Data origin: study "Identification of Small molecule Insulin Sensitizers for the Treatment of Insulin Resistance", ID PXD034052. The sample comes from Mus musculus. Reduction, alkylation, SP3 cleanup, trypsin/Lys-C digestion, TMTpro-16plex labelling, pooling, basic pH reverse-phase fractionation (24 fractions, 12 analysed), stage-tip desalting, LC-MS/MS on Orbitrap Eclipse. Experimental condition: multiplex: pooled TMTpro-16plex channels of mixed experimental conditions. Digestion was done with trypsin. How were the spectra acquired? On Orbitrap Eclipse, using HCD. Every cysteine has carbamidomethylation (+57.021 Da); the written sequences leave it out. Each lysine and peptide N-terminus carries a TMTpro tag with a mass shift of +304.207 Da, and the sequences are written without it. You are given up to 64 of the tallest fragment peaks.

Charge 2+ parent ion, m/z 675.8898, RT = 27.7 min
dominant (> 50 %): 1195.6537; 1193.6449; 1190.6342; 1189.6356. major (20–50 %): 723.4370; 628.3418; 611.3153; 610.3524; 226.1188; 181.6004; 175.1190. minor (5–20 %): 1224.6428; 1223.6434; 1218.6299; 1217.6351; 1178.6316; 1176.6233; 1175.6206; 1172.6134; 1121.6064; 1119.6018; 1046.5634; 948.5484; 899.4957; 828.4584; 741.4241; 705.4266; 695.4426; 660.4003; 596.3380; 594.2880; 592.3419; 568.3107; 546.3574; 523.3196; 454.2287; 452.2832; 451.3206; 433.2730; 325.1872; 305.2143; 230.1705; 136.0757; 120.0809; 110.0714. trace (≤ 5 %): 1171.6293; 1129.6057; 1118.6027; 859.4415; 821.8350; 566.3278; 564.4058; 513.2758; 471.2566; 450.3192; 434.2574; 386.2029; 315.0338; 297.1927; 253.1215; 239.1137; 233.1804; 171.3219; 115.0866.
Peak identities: 175.1190 [y1 +R], 628.3418 [y5], 741.4241 [y6 +L], 828.4584 [y7 +S], 899.4957 [y8 +A], 452.2832 [b1 +F], 523.3196 [b2 +A], 610.3524 [b3 +S], 723.4370 [b4 +L], 948.5484 [b6 +PQ], 386.2029 [y3-NH3], 513.2758 [y4-H2O], 611.3153 [y5-NH3], 592.3419 [b3-H2O], 705.4266 [b4-H2O], 695.4426 [a4], 325.1872 [int PQV], 454.2287 [int PQVE], 120.0809 [imm(F)], 305.2143 [intact tag]
Plausible peptides:
1. FASLPQVER, near certain, 99%
Modified residues: only the fixed ones; Formula: C55[13C]7H100N14[15N]2O17; Precursor error: +1.7 ppm; Cleavages seen: 6 of 8; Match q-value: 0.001; Specificity: one end was not made by the enzyme; Residues whose order the peaks leave open: P5-Q6, V7-E8